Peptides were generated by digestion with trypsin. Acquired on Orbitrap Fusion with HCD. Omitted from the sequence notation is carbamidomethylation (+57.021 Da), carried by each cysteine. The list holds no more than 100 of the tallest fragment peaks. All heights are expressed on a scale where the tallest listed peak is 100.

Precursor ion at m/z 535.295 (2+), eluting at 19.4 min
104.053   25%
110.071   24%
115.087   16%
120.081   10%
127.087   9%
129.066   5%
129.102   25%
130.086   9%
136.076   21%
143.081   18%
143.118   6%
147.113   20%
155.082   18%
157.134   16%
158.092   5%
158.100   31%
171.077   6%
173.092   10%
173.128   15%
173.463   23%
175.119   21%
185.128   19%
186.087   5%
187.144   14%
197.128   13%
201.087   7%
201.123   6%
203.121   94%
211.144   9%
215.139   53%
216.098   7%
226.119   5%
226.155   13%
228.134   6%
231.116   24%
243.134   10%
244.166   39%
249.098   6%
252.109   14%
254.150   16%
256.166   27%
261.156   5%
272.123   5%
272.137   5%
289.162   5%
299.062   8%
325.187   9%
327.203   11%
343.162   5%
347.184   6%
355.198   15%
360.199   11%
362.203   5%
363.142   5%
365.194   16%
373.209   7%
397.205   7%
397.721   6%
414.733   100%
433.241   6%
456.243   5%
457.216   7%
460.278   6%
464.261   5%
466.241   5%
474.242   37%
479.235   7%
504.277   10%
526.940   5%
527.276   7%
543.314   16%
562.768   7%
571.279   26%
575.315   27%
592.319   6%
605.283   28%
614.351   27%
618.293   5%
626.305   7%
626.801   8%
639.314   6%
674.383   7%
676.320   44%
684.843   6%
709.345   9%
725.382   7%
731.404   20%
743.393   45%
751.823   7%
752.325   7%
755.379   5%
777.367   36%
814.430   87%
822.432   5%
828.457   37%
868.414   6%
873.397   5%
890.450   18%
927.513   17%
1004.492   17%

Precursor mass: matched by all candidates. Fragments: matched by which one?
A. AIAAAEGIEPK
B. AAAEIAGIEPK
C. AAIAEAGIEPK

(C)
For the b and y ions, the match counts are 10 for A, 11 for B and 13 for C.

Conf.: 0.90
Annotation:
115.09 a2
129.10 y1-H2O
130.09 y1-NH3
143.08 b2
147.11 y1
226.16 y2-H2O
244.17 y2
256.17 b3
272.12 int(AEA)
327.20 b4
355.20 y3-H2O
373.21 y3
397.21 int(GIEP)
456.24 b5
464.26 y9++
543.31 y5
614.35 y6
725.38 y7-H2O
743.39 y7
814.43 y8
927.51 y9